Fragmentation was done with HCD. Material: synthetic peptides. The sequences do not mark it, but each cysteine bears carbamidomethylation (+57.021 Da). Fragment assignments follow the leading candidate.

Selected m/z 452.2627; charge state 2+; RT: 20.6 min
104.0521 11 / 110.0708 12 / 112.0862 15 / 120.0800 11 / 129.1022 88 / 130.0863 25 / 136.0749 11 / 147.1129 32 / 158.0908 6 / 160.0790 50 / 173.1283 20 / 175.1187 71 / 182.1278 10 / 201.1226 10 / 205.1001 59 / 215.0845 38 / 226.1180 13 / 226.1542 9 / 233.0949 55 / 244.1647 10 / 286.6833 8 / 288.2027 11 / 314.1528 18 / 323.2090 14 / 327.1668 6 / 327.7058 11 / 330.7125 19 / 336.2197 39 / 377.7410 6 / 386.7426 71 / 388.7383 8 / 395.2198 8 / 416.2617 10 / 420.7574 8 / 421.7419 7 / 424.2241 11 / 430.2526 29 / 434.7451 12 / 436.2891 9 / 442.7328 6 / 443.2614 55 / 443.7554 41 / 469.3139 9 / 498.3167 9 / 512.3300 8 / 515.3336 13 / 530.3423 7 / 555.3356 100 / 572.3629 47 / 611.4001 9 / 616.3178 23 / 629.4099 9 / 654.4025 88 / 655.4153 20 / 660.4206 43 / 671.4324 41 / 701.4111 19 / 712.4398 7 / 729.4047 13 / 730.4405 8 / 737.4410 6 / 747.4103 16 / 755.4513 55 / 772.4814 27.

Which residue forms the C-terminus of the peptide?
R (arginine).

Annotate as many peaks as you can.
175.1187	y1
288.2027	y2
515.3336	y4
572.3629	y5
286.6833	y5++
671.4324	y6
336.2197	y6++
772.4814	y7
386.7426	y7++
233.0949	b2
616.3178	b6
729.4047	b7
158.0908	y1-NH3
498.3167	y4-NH3
555.3356	y5-NH3
654.4025	y6-NH3
327.7058	y6-NH3++
755.4513	y7-NH3
377.7410	y7-H2O++
215.0845	b2-H2O
314.1528	b3-H2O
205.1001	a2
701.4111	a7
443.2614	precursor-H2O++
443.7554	precursor-NH3++
173.1283	TV-CO internal
201.1226	TV internal
104.0521	imm M
112.0862	imm R-NH3

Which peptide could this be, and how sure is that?
#1 MTVGARLR, almost certain, 99%

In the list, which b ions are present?
b2, b6 and b7.